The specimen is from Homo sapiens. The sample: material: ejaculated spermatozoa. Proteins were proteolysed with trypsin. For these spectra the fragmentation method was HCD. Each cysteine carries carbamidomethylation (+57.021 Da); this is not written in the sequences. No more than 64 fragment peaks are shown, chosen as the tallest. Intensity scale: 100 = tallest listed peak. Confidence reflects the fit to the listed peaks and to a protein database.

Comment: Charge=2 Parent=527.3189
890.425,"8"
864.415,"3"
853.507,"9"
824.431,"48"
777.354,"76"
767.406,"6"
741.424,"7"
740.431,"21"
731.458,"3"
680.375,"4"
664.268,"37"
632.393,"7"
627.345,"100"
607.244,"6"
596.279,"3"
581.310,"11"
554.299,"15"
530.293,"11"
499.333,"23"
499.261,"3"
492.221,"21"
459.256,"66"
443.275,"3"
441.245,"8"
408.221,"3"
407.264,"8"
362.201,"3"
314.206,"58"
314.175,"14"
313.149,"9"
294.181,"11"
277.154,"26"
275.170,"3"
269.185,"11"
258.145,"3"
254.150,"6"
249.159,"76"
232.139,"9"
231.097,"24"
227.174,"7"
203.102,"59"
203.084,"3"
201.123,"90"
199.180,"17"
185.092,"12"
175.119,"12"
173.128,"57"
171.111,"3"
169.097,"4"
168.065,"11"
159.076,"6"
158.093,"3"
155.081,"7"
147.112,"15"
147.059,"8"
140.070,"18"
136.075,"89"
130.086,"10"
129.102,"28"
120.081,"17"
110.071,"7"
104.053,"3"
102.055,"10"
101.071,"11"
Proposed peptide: SLLLPAPSQK
Confidence: very high
Close rivals: none
Modifications: none
Cleavages seen: 8 of 9
Taxon: Homo sapiens
Ion assignments:
890.425,"8" "n/a"
864.415,"3" "n/a"
853.507,"9" "y8"
824.431,"48" "n/a"
777.354,"76" "n/a"
767.406,"6" "n/a"
741.424,"7" "n/a"
740.431,"21" "y7"
731.458,"3" "n/a"
680.375,"4" "n/a"
664.268,"37" "n/a"
632.393,"7" "n/a"
627.345,"100" "y6"
607.244,"6" "n/a"
596.279,"3" "n/a"
581.310,"11" "n/a"
554.299,"15" "n/a"
530.293,"11" "y5"
499.333,"23" "n/a"
499.261,"3" "n/a"
492.221,"21" "n/a"
459.256,"66" "y4"
443.275,"3" "n/a"
441.245,"8" "y4-H2O"
408.221,"3" "n/a"
407.264,"8" "n/a"
362.201,"3" "y3"
314.206,"58" "b3"
314.175,"14" "y6^2"
313.149,"9" "int PSQ"
294.181,"11" "n/a"
277.154,"26" "n/a"
275.170,"3" "y2"
269.185,"11" "n/a"
258.145,"3" "y2-NH3"
254.150,"6" "n/a"
249.159,"76" "n/a"
232.139,"9" "n/a"
231.097,"24" "n/a"
227.174,"7" "n/a"
203.102,"59" "n/a"
203.084,"3" "n/a"
201.123,"90" "b2"
199.180,"17" "n/a"
185.092,"12" "n/a"
175.119,"12" "n/a"
173.128,"57" "a2"
171.111,"3" "n/a"
169.097,"4" "n/a"
168.065,"11" "n/a"
159.076,"6" "n/a"
158.093,"3" "n/a"
155.081,"7" "n/a"
147.112,"15" "y1"
147.059,"8" "n/a"
140.070,"18" "n/a"
136.075,"89" "n/a"
130.086,"10" "y1-NH3"
129.102,"28" "y1-H2O"
120.081,"17" "n/a"
110.071,"7" "n/a"
104.053,"3" "n/a"
102.055,"10" "n/a"
101.071,"11" "immonium Q"
Likely co-fragmented peptide: YLLGDMEGR (2+, m/z 527.25): y1 175.119, y2 232.139, b2 277.154, y4 492.221, y5 607.244, y6 664.268, y7 777.354